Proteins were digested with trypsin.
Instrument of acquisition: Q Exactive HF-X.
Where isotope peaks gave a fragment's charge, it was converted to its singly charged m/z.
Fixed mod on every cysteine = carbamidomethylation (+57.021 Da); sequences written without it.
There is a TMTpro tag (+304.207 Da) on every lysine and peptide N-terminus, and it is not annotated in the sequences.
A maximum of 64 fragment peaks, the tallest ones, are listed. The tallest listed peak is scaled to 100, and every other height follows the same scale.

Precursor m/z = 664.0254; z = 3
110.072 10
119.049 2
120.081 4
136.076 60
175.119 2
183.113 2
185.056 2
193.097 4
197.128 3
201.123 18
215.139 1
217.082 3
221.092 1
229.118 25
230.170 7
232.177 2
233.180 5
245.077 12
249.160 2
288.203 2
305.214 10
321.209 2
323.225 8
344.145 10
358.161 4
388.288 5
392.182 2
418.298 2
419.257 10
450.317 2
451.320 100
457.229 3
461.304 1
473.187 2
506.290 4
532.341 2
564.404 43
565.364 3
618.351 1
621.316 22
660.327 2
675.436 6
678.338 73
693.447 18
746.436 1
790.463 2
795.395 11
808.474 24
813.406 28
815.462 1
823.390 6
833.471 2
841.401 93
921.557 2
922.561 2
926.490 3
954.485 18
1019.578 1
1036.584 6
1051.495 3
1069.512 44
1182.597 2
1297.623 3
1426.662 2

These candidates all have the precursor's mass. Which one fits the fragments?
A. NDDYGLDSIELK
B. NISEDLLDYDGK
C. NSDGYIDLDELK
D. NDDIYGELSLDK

Candidate C, NSDGYIDLDELK.

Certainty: 0.99
Fragment annotation: 451.32 = y1, 841.40 = b5, 678.34 = b4, 136.08 = Y immonium, 1069.51 = b7, 564.40 = y2, 813.41 = a5, 229.12 = internal-ID, 808.47 = y4, 621.32 = b3, 201.12 = internal-ID-CO, 693.45 = y3, 954.49 = b6, 245.08 = internal-DE, 305.21 = cleaved tag, 419.26 = b1, 344.15 = internal-DLD, 675.44 = y3-H2O, 1036.58 = y6, 823.39 = b5-H2O, 506.29 = b2, 193.10 = internal-GY-CO, 358.16 = internal-LDE, 1297.62 = b9, 217.08 = internal-DE-CO, 457.23 = internal-IDLD, 926.49 = a6, 1051.50 = b7-H2O, 392.18 = internal-YID, 790.46 = y4-H2O, 473.19 = internal-DLDE, 1182.60 = b8, 660.33 = b4-H2O, 921.56 = y5, 1426.66 = b10, 221.09 = internal-GY